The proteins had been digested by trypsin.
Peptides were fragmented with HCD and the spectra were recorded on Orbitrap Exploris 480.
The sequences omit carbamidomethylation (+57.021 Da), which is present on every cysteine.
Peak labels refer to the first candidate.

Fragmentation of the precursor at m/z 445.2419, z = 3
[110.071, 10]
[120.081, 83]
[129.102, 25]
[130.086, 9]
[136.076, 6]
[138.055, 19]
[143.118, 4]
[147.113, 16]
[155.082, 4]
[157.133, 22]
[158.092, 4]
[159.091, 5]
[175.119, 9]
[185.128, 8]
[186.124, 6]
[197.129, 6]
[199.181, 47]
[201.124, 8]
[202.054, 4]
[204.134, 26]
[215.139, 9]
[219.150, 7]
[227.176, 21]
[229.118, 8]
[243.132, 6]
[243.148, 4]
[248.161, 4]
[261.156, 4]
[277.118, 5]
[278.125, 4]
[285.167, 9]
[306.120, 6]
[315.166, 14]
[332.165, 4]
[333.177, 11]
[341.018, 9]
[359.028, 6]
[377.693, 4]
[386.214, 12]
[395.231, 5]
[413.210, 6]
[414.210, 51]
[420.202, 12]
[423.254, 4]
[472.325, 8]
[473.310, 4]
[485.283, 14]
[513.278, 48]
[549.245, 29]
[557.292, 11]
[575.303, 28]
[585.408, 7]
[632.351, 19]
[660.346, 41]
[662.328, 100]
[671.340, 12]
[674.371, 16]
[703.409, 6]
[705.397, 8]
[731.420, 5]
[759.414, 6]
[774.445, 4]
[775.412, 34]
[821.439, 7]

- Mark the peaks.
  147.113 [y(1)] | 204.134 [y(2)] | 333.177 [y(3)] | 575.303 [y(5)] | 674.371 [y(6)] | 821.439 [y(7)] | 285.167 [b(2)] | 414.210 [b(3)] | 513.278 [b(4)] | 660.346 [b(5)] | 759.414 [b(6)] | 129.102 [y(1)-H2O] | 130.086 [y(1)-NH3] | 186.124 [y(2)-H2O] | 315.166 [y(3)-H2O] | 557.292 [y(5)-H2O] | 386.214 [a(3)] | 485.283 [a(4)] | 632.351 [a(5)] | 731.420 [a(6)] | 201.124 [int. EV-CO] | 215.139 [int. EL-CO] | 229.118 [int. EV] | 243.132 [int. EL] | 120.081 [Imm-F]

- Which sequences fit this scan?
  RQEVFVELEGK, confident

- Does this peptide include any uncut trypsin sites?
  The number of missed sites is 1: after R1.

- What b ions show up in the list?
  b2, b3, b4, b5 and b6.

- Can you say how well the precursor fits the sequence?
  Compared with the calculated m/z (445.2419), the error amounts to +0.1 ppm.